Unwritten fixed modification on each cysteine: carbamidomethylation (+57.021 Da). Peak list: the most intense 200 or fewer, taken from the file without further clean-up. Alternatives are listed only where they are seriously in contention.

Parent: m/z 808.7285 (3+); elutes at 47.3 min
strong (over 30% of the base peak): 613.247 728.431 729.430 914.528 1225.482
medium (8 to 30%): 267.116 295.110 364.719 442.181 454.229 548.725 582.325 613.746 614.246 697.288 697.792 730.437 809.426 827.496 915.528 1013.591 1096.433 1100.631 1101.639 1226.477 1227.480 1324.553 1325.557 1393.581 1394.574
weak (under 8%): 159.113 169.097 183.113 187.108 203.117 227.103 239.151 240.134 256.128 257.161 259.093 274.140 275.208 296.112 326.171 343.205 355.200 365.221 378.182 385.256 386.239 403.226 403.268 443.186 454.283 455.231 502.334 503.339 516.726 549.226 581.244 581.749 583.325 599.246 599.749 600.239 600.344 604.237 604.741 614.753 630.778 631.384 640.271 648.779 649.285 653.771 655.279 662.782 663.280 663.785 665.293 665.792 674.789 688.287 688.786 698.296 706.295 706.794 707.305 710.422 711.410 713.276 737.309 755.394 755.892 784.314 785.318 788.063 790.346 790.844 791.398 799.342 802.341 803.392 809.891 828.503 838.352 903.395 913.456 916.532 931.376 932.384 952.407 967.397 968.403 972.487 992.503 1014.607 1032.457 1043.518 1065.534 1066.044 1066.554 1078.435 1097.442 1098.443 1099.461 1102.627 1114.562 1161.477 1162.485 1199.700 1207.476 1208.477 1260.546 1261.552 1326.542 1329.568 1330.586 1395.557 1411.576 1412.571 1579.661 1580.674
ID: M(ox)FFASHTEEEVSVSVPEVQKK (very strong, 99%)
Formula: C107H166N26O36S
Calculated monoisotopic mass: 2423.1679 Da
Error: -1.7 ppm
Explained intensity: 83%
Bond coverage: 17 of 20
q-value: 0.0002
Peak assignments: 275.208 y2; 403.268 y3; 502.334 y4; 631.384 y5; 728.431 y6; 364.719 y6²⁺; 827.496 y7; 914.528 y8; 1013.591 y9; 1100.631 y10; 1199.700 y11; 600.344 y11²⁺; 1065.534 y19²⁺; 295.110 b2; 442.181 b3; 600.239 b5; 737.309 b6; 838.352 b7; 967.397 b8; 1096.433 b9; 548.725 b9²⁺; 1225.482 b10; 613.247 b10²⁺; 1324.553 b11; 662.782 b11²⁺; 1411.576 b12; 706.295 b12²⁺; 799.342 b14²⁺; 385.256 y3-H2O; 386.239 y3-NH3; 710.422 y6-H2O; 711.410 y6-NH3; 378.182 b3-CH4SO; 903.395 b8-CH4SO; 1078.435 b9-H2O; 1161.477 b10-CH4SO; 1207.476 b10-H2O; 604.237 b10-H2O²⁺; 1260.546 b11-CH4SO; 653.771 b11-H2O²⁺; 1393.581 b12-H2O; 697.288 b12-H2O²⁺; 1579.661 b14-H2O; 790.346 b14-H2O²⁺; 267.116 a2; 159.113 int VS-CO; 169.097 int VS-H2O; 187.108 int VS; 227.103 int PE; 256.128 int SVS-H2O; 257.161 int QK; 259.093 int EE; 274.140 int SVS; 326.171 int VPE; 454.229 int PEVQ; 582.325 int PEVQK; 296.112 b2 13C; 365.221 y6²⁺ 13C; 443.186 b3 13C; 455.231 int PEVQ 13C; 503.339 y4 13C; 549.226 b9²⁺ 13C; 583.325 int PEVQK 13C; 604.741 b10-H2O²⁺ 13C; 613.746 b10²⁺ 13C; 614.246 b10²⁺ 13C2; 614.753 b10²⁺ 13C3; 663.280 b11²⁺ 13C; 663.785 b11²⁺ 13C2; 697.792 b12-H2O²⁺ 13C; 698.296 b12-H2O²⁺ 13C2; 706.794 b12²⁺ 13C; 729.430 y6 13C; 730.437 y6 13C2; 790.844 b14-H2O²⁺ 13C; 828.503 y7 13C; 915.528 y8 13C; 916.532 y8 13C2; 968.403 b8 13C; 1066.044 y19²⁺ 13C; 1066.554 y19²⁺ 13C2; 1097.442 b9 13C; 1098.443 b9 13C2; 1101.639 y10 13C; 1162.485 b10-CH4SO 13C; 1208.477 b10-H2O 13C; 1226.477 b10 13C; 1227.480 b10 13C2; 1261.552 b11-CH4SO 13C; 1325.557 b11 13C; 1394.574 b12-H2O 13C; 1412.571 b12 13C; 1580.674 b14-H2O 13C

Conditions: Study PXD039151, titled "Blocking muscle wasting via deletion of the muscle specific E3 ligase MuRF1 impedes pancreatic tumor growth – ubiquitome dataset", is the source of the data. The origin of the sample is Mus musculus. Experimental condition: material: tibialis anterior muscle (pooled); extract: diGly (K-ε-GG) ubiquitin remnant peptide enrichment. For digestion, trypsin was used. Run on Orbitrap Fusion Lumos, fragmented with HCD.